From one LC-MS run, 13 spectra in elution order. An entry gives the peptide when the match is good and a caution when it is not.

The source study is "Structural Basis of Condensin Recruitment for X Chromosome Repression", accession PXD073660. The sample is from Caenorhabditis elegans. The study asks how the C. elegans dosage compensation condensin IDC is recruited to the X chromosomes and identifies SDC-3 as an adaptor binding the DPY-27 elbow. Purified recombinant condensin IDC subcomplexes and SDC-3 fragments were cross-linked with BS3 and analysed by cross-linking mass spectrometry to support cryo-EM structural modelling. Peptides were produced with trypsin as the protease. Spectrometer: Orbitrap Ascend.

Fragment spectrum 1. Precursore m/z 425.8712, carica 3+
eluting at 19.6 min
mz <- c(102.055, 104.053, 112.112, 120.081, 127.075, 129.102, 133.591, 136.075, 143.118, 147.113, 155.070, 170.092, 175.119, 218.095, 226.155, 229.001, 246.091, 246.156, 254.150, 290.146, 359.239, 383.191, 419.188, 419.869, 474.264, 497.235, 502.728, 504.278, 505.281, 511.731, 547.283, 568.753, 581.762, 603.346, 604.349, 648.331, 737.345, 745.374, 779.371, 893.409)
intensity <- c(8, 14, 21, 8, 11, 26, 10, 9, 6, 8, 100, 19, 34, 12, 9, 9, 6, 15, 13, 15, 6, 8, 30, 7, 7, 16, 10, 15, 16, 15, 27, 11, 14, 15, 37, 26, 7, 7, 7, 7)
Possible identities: {"[Delta:H(2)C(2)]-INENMTKEDR": 0.85, "another sequence or form": 0.15}
Order taken from the database: none
Labelled peaks: 102.055 -> Imm-E; 104.053 -> Imm-M; 112.112 -> a(1); 175.119 -> y(1); 218.095 -> int(NM-CO); 226.155 -> a(2); 246.091 -> int(NM); 254.150 -> b(2); 290.146 -> y(2); 383.191 -> b(3); 419.188 -> y(3); 419.869 -> prec-H2O^3; 497.235 -> b(4); 502.728 -> y(8)-H2O^2; 511.731 -> y(8)^2; 547.283 -> y(4); 568.753 -> y(9)^2; 648.331 -> y(5); 779.371 -> y(6); 893.409 -> y(7)

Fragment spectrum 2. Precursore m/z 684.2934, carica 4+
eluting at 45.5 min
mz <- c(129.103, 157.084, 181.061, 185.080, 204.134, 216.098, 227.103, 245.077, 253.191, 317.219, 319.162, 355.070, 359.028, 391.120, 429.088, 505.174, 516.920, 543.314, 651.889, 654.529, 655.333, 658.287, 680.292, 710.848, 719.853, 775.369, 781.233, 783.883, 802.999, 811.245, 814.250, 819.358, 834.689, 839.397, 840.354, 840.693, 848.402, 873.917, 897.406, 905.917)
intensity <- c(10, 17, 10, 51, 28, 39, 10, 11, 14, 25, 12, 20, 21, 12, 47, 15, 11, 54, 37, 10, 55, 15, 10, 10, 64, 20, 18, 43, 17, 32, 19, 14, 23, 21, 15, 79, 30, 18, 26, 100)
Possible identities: {"SQLDENAIDEQESYRNM[Oxidation]VPEIGK plus an iron(III) ion in place of three protons (+52.911 Da), site not determined": 0.40, "another sequence or form": 0.60}
Labelled peaks: 129.103 -> y(1)-H2O; 204.134 -> y(2); 216.098 -> b(2); 227.103 -> int(PE); 245.077 -> int(DE); 317.219 -> y(3); 543.314 -> y(5); 655.333 -> y(11)^2; 710.848 -> y(12)-H2O^2; 719.853 -> y(12)^2; 775.369 -> y(13)-NH3^2; 783.883 -> y(13)^2; 811.245 -> b(7); 839.397 -> y(14)-H2O^2; 840.354 -> y(21)^3; 848.402 -> y(14)^2; 873.917 -> y(15)-CH4SO^2; 897.406 -> y(15)-NH3^2; 905.917 -> y(15)^2

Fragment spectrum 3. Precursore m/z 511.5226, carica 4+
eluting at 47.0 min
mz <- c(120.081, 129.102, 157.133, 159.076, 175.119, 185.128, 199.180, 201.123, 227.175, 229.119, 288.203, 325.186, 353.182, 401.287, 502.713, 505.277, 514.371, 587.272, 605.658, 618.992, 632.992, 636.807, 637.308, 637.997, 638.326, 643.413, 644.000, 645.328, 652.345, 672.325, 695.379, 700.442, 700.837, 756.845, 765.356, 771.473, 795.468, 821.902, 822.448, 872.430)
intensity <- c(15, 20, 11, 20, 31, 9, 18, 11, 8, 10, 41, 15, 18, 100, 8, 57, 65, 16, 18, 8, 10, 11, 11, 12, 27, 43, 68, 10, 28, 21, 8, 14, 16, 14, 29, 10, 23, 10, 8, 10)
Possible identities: {"IDDK[Carbamidomethyl]DASQKDVQELLLR": 0.25, "IDDKD[Carbamidomethyl]ASQKDVQELLLR": 0.10, "IDD[Carbamidomethyl]KDASQKDVQELLLR": 0.10, "IDDKDASQK[Carbamidomethyl]DVQELLLR": 0.10, "another sequence or form": 0.45}
Same sequence; the site is what is uncertain.
Labelled peaks (first sequence): 159.076 -> int(AS); 175.119 -> y(1); 199.180 -> int(LL-CO); 201.123 -> a(2); 227.175 -> int(LL); 229.119 -> b(2); 288.203 -> y(2); 401.287 -> y(3); 514.371 -> y(4); 587.272 -> b(10)^2; 605.658 -> y(15)^3; 636.807 -> b(11)^2; 637.308 -> b(11)^2 M+1; 643.413 -> y(5); 644.000 -> y(16)^3; 700.837 -> b(12)^2; 756.845 -> b(13)-NH3^2; 765.356 -> b(13)^2; 771.473 -> y(6); 821.902 -> b(14)^2

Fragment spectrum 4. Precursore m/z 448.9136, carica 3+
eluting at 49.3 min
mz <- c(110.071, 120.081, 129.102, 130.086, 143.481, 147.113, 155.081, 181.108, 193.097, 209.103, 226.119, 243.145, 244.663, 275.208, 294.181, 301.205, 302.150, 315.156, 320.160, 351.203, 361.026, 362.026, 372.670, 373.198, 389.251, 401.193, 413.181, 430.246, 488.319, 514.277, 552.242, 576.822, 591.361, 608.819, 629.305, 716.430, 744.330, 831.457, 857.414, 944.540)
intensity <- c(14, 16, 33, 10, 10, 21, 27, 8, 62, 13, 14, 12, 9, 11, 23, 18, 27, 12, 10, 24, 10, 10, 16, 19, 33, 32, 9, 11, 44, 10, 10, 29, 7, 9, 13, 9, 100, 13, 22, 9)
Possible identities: no confident match

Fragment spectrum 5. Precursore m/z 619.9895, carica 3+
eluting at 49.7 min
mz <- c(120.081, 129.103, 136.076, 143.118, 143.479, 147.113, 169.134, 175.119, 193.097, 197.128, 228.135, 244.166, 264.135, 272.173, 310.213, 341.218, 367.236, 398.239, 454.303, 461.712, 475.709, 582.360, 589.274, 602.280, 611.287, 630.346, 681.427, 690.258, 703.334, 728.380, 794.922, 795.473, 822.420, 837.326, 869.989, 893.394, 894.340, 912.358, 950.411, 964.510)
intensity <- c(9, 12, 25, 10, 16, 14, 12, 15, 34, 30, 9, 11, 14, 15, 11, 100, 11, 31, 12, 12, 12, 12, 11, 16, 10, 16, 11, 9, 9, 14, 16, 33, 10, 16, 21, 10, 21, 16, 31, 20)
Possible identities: {"[Carbamidomethyl]-YDEKEDLLNVQIPPK": 0.25, "YDEK[Carbamidomethyl]EDLLNVQIPPK": 0.20, "YD[Carbamidomethyl]EKEDLLNVQIPPK": 0.10, "YDEKED[Carbamidomethyl]LLNVQIPPK": 0.10, "another sequence or form": 0.35}
Same sequence; the site is what is uncertain.
Labelled peaks (first sequence): 129.103 -> y(1)-H2O; 136.076 -> Imm-Y; 147.113 -> y(1); 193.097 -> a(1); 228.135 -> int(LN); 244.166 -> y(2); 341.218 -> y(3); 398.239 -> y(7)^2; 454.303 -> y(4); 475.709 -> b(7)^2; 582.360 -> y(5); 589.274 -> b(9)^2; 681.427 -> y(6); 795.473 -> y(7); 837.326 -> b(6); 950.411 -> b(7)

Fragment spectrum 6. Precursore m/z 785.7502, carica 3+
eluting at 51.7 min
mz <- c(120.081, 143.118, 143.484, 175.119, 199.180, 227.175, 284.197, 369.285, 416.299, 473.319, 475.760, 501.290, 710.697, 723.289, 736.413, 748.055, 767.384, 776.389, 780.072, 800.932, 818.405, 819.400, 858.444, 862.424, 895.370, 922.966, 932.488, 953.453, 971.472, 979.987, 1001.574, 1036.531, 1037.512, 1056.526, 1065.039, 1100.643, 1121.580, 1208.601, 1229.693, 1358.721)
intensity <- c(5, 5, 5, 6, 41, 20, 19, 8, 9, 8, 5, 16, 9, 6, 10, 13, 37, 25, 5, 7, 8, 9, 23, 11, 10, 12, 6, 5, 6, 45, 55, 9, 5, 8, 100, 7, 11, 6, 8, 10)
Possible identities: {"ILGLNEDEIEEVPSK[Carbamidomethyl]TDLRK": 0.50, "ILGLNEDEIEEVPSKTD[Carbamidomethyl]LRK": 0.20, "another sequence or form": 0.30}
Same sequence; the site is what is uncertain.
Labelled peaks (first sequence): 199.180 -> a(2); 227.175 -> b(2); 284.197 -> b(3); 416.299 -> y(3); 501.290 -> y(8)^2; 736.413 -> y(12)^2; 748.055 -> y(19)^3; 780.072 -> prec-NH3^3; 800.932 -> y(13)^2; 858.444 -> y(14)^2; 922.966 -> y(15)^2; 971.472 -> y(16)-NH3^2; 979.987 -> y(16)^2; 1001.574 -> y(8); 1036.531 -> y(17)^2; 1056.526 -> y(18)-NH3^2; 1065.039 -> y(18)^2; 1100.643 -> y(9); 1121.580 -> y(19)^2; 1229.693 -> y(10); 1358.721 -> y(11)

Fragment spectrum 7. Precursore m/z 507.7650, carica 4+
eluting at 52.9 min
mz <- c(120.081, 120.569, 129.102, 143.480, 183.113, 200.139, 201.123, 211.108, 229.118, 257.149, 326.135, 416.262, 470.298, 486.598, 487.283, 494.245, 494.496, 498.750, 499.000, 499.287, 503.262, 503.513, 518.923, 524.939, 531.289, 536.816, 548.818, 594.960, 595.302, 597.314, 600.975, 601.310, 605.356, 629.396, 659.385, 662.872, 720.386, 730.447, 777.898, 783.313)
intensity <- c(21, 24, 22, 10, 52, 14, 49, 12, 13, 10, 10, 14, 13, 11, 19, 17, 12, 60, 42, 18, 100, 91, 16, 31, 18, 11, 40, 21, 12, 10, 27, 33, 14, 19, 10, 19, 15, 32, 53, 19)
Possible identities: unassigned

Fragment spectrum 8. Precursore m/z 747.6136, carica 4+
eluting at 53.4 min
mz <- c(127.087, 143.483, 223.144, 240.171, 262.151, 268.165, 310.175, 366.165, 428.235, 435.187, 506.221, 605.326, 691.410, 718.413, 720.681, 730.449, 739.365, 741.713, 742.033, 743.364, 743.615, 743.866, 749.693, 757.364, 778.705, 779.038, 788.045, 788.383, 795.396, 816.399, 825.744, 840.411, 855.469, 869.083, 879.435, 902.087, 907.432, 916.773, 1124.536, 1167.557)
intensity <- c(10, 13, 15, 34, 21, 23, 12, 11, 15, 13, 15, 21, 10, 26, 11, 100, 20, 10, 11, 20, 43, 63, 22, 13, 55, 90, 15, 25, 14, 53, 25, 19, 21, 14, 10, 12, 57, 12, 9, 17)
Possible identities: {"[Delta:H(2)C(2)]-QIDSALSSGTVM[Oxidation]RDSNGEEIHLTLESR": 0.30, "another sequence or form": 0.70}
Labelled peaks: 127.087 -> a(1); 240.171 -> a(2); 262.151 -> y(2); 268.165 -> b(2); 366.165 -> b(3)-NH3; 428.235 -> y(7)^2; 605.326 -> y(5); 718.413 -> y(6); 720.681 -> y(19)^3; 743.364 -> prec-NH3^4; 743.615 -> prec-NH3^4 M+1; 743.866 -> prec-NH3^4 M+2; 749.693 -> y(20)^3; 778.705 -> y(21)^3; 779.038 -> y(21)^3 M+1; 816.399 -> y(22)^3; 855.469 -> y(7); 869.083 -> y(24)^3; 907.432 -> y(25)^3; 1167.557 -> y(21)^2

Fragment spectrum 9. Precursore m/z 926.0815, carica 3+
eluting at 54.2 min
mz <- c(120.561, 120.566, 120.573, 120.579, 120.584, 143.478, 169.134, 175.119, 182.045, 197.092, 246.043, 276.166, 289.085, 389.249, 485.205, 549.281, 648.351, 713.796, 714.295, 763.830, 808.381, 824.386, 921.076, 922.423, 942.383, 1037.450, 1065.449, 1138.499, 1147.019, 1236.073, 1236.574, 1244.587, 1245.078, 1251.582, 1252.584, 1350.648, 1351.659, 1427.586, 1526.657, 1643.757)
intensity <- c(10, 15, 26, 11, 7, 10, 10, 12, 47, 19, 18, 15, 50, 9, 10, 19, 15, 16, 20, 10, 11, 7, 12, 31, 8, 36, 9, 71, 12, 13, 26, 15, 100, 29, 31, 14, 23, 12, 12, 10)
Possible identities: {"[Delta:H(2)C(2)]-DM[Oxidation]PVENYDKYEVLTDNC[Carbamidomethyl]VC[Carbamidomethyl]ITR": 0.90}
Order taken from the database: D1-M2, P3-V4, E5-E11
Labelled peaks: 175.119 -> y(1); 276.166 -> y(2); 289.085 -> b(2); 389.249 -> y(3); 485.205 -> b(4); 549.281 -> y(4); 648.351 -> y(5); 713.796 -> b(11)^2; 714.295 -> b(11)^2 M+1; 808.381 -> y(6); 922.423 -> y(7); 942.383 -> b(8)-CH4SO; 1037.450 -> y(8); 1138.499 -> y(9); 1236.073 -> y(20)-NH3^2; 1236.574 -> y(20)-NH3^2 M+1; 1244.587 -> y(20)^2; 1251.582 -> y(10); 1252.584 -> y(10) M+1; 1350.648 -> y(11); 1351.659 -> y(11) M+1

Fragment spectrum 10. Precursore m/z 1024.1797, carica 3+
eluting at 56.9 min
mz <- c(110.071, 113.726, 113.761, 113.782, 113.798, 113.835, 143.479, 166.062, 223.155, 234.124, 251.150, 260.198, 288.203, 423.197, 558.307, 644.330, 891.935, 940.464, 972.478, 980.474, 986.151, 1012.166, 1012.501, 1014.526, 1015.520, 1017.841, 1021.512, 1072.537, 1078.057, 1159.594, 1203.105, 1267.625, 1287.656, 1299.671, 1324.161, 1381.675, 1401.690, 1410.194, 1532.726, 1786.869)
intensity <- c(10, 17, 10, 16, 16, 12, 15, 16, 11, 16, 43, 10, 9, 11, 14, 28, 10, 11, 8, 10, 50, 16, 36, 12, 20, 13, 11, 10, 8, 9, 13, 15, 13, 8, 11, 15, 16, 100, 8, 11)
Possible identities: {"IHGDLESYIFLHELDGDKHRYNELR with an M+1 precursor": 0.90}
Molecular formula: C137H205N39O42 | Order taken from the database: F10-D15, G16-D17, K18-E23, L24-R25
Labelled peaks: 110.071 -> Imm-H; 223.155 -> a(2); 251.150 -> b(2); 288.203 -> y(2); 423.197 -> b(4); 558.307 -> y(8)^2; 644.330 -> y(10)^2; 891.935 -> b(15)^2; 940.464 -> y(23)^3; 986.151 -> y(24)^3; 1012.501 -> y(16)-H2O^2; 1017.841 -> prec-H2O^3; 1021.512 -> y(16)^2; 1078.057 -> y(17)^2; 1159.594 -> y(18)^2; 1203.105 -> y(19)^2; 1267.625 -> y(20)^2; 1287.656 -> y(10); 1324.161 -> y(21)^2; 1381.675 -> y(22)^2; 1401.690 -> y(23)-NH3^2; 1410.194 -> y(23)^2

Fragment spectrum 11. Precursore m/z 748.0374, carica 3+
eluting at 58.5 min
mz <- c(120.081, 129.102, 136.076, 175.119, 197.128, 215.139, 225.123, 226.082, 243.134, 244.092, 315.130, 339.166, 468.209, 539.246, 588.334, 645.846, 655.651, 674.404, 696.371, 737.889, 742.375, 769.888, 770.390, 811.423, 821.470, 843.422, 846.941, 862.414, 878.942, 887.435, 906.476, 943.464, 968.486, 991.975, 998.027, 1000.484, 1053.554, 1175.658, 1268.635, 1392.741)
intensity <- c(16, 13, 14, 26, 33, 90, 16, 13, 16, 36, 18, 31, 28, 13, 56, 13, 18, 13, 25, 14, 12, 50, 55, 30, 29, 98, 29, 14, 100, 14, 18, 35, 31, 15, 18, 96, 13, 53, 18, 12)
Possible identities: unknown

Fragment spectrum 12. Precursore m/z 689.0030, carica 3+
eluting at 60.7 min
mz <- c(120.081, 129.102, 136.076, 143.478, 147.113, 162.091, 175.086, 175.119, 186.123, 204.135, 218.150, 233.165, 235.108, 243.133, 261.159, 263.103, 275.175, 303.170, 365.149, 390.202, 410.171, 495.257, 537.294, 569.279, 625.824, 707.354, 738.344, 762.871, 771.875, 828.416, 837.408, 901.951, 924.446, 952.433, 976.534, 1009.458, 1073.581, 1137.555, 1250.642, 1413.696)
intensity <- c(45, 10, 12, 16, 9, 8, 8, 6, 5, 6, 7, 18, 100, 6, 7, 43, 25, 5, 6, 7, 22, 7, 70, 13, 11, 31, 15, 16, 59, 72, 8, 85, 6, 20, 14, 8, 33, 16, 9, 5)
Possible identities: {"DFFIEYLK[Carbamidomethyl]DVNENYAK": 0.60, "DFFIEYLKD[Carbamidomethyl]VNENYAK": 0.10, "another sequence or form": 0.30}
Same sequence; the site is what is uncertain.
Labelled peaks (first sequence): 120.081 -> Imm-F; 129.102 -> y(1)-H2O; 136.076 -> Imm-Y; 147.113 -> y(1); 218.150 -> y(2); 233.165 -> int(FI-CO); 235.108 -> a(2); 243.133 -> int(IE); 261.159 -> int(FI); 263.103 -> b(2); 390.202 -> int(FIE); 410.171 -> b(3); 495.257 -> y(4); 569.279 -> y(9)^2; 625.824 -> y(10)^2; 707.354 -> y(11)^2; 738.344 -> y(6); 762.871 -> y(12)-H2O^2; 771.875 -> y(12)^2; 828.416 -> y(13)^2; 837.408 -> y(7); 901.951 -> y(14)^2; 952.433 -> y(8); 1137.555 -> y(9); 1250.642 -> y(10); 1413.696 -> y(11)

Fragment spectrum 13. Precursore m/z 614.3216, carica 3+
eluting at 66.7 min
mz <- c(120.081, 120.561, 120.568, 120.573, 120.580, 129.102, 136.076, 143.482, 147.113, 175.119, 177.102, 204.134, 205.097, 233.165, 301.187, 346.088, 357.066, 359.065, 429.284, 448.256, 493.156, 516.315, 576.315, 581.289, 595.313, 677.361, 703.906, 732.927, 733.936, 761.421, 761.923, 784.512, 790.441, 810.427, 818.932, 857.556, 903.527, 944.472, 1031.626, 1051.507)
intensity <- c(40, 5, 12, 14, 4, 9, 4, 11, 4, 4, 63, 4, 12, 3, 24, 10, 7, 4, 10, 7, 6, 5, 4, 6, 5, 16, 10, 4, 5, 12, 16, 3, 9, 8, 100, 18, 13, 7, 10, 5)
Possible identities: unassigned